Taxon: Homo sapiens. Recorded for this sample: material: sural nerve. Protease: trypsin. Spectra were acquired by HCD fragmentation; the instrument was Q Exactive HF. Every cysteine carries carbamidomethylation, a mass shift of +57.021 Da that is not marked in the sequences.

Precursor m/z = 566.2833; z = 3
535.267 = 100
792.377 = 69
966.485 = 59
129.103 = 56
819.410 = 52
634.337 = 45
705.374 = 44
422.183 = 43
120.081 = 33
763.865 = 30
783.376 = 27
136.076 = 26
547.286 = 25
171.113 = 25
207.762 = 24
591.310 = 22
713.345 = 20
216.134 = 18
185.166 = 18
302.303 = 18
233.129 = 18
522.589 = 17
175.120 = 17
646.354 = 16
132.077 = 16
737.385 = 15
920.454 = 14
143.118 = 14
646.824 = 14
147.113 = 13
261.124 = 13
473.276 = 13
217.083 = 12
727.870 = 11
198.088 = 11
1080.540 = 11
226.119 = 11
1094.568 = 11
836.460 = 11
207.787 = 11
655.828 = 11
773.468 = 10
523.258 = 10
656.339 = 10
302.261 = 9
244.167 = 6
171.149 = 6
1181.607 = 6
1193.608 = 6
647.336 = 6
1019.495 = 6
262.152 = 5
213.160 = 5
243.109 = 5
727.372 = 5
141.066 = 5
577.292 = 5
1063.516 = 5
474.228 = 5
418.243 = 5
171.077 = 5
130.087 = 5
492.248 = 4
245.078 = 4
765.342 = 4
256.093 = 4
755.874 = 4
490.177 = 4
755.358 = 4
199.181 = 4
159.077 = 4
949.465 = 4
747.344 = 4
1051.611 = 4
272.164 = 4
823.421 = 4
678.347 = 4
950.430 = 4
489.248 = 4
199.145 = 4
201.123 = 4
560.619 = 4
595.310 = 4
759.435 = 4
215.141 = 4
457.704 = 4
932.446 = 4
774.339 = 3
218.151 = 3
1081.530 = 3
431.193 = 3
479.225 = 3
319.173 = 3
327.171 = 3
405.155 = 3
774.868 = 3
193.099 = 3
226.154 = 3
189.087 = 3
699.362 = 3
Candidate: LGTDESKFNAVLCSR
Certainty: near certain, 99%
Modified residues: only the fixed ones
Calculated monoisotopic mass: 1695.8250 Da
Precursor mass error: +1.8 ppm
Explained intensity: 58%
Cleavages seen: 14 of 14
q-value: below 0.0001
From protein: Annexin A11 (ANXA11, P50995)
Location: 372-386
Neutral mass: 1695.828 Da
Order taken from the database: none
What each peak is: 120.081 immonium F | 141.066 int(GT-H2O) | 143.118 a2 | 159.077 int(GT) | 171.113 b2 | 175.120 y1 | 185.166 int(VL-CO) | 189.087 int(TD-CO) | 213.160 int(VL) | 216.134 int(SK) | 217.083 int(TD) | 244.167 a3 | 245.078 int(DE) | 262.152 y2 | 272.164 b3 | 405.155 y3-NH3 | 422.183 y3 | 492.248 int(ESKF) | 523.258 b10-H2O 2+ | 535.267 y4 | 591.310 y10 2+ | 634.337 y5 | 646.824 y11-H2O 2+ | 655.828 y11 2+ | 705.374 y6 | 713.345 y12 2+ | 755.358 y13-NH3 2+ | 763.865 y13 2+ | 783.376 y14-H2O 2+ | 792.377 y14 2+ | 819.410 y7 | 949.465 y8-NH3 | 966.485 y8 | 1063.516 b10 | 1094.568 y9 | 1181.607 y10